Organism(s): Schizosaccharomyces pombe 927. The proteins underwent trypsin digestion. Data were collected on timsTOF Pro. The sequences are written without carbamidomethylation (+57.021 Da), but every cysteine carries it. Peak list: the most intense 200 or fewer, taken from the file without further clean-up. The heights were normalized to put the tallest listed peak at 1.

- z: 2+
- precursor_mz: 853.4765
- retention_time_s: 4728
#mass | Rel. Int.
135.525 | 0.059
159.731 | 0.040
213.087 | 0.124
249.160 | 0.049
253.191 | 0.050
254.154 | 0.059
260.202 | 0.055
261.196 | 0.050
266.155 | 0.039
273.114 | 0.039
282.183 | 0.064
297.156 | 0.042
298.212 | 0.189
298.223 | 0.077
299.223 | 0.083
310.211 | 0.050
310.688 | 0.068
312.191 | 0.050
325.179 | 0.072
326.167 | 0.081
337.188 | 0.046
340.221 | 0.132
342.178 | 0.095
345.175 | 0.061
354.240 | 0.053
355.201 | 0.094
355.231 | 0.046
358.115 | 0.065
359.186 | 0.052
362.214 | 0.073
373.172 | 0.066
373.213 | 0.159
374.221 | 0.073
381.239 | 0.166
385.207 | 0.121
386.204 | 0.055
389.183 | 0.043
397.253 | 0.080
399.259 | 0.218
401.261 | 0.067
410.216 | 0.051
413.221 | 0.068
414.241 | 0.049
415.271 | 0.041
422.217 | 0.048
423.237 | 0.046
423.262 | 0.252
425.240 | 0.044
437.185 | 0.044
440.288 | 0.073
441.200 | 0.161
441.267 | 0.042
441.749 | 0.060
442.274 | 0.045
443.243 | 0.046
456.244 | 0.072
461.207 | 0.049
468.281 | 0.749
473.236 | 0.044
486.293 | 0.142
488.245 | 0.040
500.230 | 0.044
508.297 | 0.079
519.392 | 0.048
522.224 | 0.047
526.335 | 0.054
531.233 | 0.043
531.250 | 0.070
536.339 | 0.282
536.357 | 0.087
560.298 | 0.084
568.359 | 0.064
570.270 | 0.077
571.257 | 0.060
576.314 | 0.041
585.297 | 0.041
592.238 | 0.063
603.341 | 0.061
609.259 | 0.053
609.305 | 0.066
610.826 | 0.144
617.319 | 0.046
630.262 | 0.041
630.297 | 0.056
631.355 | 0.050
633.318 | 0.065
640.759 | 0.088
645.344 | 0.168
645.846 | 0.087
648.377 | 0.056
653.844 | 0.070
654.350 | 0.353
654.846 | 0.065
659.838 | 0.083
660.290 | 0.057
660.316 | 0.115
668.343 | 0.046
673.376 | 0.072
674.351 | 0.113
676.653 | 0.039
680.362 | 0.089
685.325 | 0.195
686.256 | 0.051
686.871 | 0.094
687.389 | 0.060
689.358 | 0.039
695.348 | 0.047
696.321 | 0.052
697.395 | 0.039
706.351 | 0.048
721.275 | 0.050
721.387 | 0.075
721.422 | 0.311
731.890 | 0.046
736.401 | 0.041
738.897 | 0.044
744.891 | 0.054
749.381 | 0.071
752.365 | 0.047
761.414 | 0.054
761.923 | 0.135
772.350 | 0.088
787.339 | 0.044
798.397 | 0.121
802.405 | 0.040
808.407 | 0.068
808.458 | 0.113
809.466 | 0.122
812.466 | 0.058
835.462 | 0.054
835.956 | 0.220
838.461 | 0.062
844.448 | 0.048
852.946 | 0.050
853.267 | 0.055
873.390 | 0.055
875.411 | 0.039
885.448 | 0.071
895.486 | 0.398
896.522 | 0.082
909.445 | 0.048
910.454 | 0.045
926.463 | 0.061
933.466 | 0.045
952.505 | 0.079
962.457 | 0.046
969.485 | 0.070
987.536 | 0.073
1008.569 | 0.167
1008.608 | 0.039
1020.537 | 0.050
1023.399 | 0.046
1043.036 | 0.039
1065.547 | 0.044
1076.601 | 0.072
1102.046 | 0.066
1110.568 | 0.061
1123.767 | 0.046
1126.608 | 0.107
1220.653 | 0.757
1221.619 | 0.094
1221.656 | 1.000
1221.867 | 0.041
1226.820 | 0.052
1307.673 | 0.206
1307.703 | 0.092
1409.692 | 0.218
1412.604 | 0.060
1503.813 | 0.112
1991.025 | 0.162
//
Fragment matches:
mz,ion
260.202,y2+ +IK
423.262,y3+ +Y
536.339,y4+ +L
721.422,y6+ +GQ
808.458,y7+ +S
895.486,y8+ +S
1008.569,y9+ +I
1220.653,y11+ +PD
610.826,y11++
1307.673,y12+ +S
654.350,y12++
761.414,y14++ +IT
298.212,b3+ +ALI
399.259,b4+ +T
486.293,b5+ +S
645.344,y12-H2O++
1503.813,y14-H2O+
468.281,b5-H2O+
680.362,b7-H2O+
345.175,internal ISSG
386.204,internal SGQL
645.846,y12-H2O++ iso1
654.846,y12++ iso1
1221.656,y11+ iso1
Likeliest peptide: ALITSPDISSGQLYIK [confident]
Modified residues: none | Molecular formula: C77H128N18O25 | Precursor error: +5.1 ppm | Bond coverage: 11 of 15 | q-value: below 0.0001 | Source protein: Endoplasmic reticulum transmembrane helix translocase (cta4, O14072) | Residues: 5-20 | Neutral mass: 1704.938 Da